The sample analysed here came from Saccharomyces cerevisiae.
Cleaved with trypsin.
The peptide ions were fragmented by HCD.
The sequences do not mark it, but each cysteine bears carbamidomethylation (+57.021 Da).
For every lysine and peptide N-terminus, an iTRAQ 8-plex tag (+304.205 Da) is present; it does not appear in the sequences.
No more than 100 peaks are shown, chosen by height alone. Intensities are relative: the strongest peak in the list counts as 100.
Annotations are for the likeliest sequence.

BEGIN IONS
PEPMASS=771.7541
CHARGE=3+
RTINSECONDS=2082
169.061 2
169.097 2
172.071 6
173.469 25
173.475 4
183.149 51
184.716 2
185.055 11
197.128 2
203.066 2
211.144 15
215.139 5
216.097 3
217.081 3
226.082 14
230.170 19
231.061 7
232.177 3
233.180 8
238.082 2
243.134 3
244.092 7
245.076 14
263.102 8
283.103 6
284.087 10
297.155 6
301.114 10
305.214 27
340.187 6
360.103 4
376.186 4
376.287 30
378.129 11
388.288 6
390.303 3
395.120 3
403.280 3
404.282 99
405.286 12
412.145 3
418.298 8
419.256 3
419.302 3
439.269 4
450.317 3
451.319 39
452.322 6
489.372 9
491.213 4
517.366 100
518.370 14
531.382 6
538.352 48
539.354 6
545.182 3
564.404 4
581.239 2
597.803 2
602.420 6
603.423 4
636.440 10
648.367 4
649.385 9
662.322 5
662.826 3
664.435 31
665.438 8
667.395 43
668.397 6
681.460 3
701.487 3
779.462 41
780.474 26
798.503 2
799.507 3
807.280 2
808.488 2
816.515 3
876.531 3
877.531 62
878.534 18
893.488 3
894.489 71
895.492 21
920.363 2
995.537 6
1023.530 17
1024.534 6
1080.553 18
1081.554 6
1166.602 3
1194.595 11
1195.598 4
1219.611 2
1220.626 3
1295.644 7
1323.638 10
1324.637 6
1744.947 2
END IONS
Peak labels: 451.319 = y1, 538.352 = y2, 667.395 = y3, 877.531 = y5, 439.269 = y5 2+, 404.282 = b1, 517.366 = b2, 664.435 = b3, 779.462 = b4, 894.489 = b5, 1023.530 = b6, 1080.553 = b7, 1194.595 = b8, 1323.638 = b9, 649.385 = y3-H2O, 376.287 = a1, 489.372 = a2, 636.440 = a3, 995.537 = a6, 1166.602 = a8, 1295.644 = a9, 172.071 = int GN, 183.149 = int IP-CO, 203.066 = int DD-CO, 211.144 = int IP, 215.139 = int EI-CO, 216.097 = int NE-CO, 217.081 = int ES, 226.082 = int NE-H2O, 231.061 = int DD, 243.134 = int EI, 244.092 = int NE, 245.076 = int DE, 263.102 = int FD, 283.103 = int EGN-H2O, 301.114 = int EGN, 340.187 = int EIP, 360.103 = int DDE, 376.186 = int IFD, 378.129 = int FDD, 491.213 = int IFDD, 305.214 = intact tag, 405.286 = b1 isotope, 452.322 = y1 isotope, 518.370 = b2 isotope, 539.354 = y2 isotope, 665.438 = b3 isotope, 668.397 = y3 isotope, 780.474 = b4 isotope, 878.534 = y5 isotope, 895.492 = b5 isotope, 1024.534 = b6 isotope, 1081.554 = b7 isotope, 1195.598 = b8 isotope, 1324.637 = b9 isotope
ID: VIFDDEGNEIPLESK [almost certain, 99%]
Modified residues: only the fixed ones | Elemental formula: C89[13C]14H165N23[15N]2O34 | Theoretical neutral mass: 2312.2361 Da | Share of listed intensity explained: 83% | Source protein: Ribosomal RNA-processing protein 14 (RRP14, P36080) | Species: Saccharomyces cerevisiae | Precursor neutral mass: 2312.240 Da | Order not fixed by the main ion series: P11-L12